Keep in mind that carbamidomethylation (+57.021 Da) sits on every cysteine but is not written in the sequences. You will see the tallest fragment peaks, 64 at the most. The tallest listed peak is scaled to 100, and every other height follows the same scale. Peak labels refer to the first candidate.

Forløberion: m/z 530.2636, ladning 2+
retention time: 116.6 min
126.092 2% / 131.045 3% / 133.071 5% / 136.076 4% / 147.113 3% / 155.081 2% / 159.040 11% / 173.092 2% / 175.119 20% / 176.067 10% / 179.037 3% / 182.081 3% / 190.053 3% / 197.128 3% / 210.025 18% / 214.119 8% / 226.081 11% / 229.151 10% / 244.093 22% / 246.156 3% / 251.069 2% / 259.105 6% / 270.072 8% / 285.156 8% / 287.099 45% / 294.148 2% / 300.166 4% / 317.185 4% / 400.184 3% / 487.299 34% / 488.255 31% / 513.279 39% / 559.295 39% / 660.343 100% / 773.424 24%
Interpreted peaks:
  131.045 a1
  155.081 internal TA-H2O
  159.040 b1
  173.092 internal TA
  175.119 y1
  246.156 y2
  259.105 a2
  270.072 b2-NH3
  287.099 b2
  300.166 y3-NH3
  400.184 b3
  488.255 y5
  559.295 y6
  660.343 y7
  773.424 y8
Assignment: (carb)-DQITAGNAAR
Match confidence: 90%
Mods: carbamylation on the N-terminus
Calculated monoisotopic mass: 1058.5105 Da
Error: +2.0 ppm
Share of listed intensity explained: 61%
Cleavages seen: 7 of 9
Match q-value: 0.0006
Source protein: Bifunctional phosphoribosylaminoimidazole carboxylase/phosphoribosylaminoimidazole succinocarboxamide synthetase (PAICS, P22234)
Protein positions: 37-46
Organism: Homo sapiens

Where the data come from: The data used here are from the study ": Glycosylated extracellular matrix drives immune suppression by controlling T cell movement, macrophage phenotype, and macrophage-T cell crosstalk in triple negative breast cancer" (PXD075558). The biological material was derived from Homo sapiens. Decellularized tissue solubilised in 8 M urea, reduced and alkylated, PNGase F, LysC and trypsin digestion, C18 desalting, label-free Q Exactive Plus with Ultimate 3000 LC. The proteins were cleaved with trypsin.